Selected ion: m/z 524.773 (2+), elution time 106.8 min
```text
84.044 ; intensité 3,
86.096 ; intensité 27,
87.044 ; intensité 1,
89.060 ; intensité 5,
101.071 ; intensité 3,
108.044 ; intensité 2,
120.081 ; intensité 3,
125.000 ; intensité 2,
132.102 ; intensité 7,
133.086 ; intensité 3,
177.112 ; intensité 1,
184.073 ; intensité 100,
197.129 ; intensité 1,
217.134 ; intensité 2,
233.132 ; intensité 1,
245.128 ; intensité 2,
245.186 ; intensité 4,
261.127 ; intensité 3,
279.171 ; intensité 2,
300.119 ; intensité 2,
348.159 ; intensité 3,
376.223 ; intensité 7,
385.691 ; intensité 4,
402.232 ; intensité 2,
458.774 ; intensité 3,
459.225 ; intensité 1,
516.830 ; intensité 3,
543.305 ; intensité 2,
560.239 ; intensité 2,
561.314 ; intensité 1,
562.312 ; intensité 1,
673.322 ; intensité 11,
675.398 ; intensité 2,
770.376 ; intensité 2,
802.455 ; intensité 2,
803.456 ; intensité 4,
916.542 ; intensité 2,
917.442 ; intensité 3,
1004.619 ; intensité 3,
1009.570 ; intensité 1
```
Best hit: M[Oxidation]ISPDLPFL (firm)
PTMs: oxidation on M1; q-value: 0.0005; From protein: GPI inositol-deacylase (PGAP1, Q75T13); Order not fixed by the main ion series: M1-I2, P4-D5
Annotation: 86.096 -> imm(L/I) | 673.322 -> b6+ | 132.102 -> y1+ | 376.223 -> y3+ | 261.127 -> b2+ | 120.081 -> imm(F) | 348.159 -> b3+ | 917.442 -> b8+ | 560.239 -> b5+ | 279.171 -> y2+ | 770.376 -> b7+ | 300.119 -> internal SPD | 197.129 -> b2-CH4SO+ | 233.132 -> a2+

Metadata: The sample was sourced from Homo sapiens. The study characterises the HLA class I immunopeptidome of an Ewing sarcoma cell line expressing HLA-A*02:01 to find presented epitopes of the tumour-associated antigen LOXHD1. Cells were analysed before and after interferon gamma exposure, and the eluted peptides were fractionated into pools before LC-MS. Sample conditions: run type: fraction series; strain: SK-N-MC expressing HLA-A*02:01; material: cells; health: Ewing sarcoma; treatment: interferon gamma; dose: 100 IU/mL; time: 24 h; extract: HLA class I peptides (bb7.2 immunoprecipitation); fraction: 2. Peptides analyzed as is, no protease digest. Fragmentation: HCD; instrument: Orbitrap Fusion.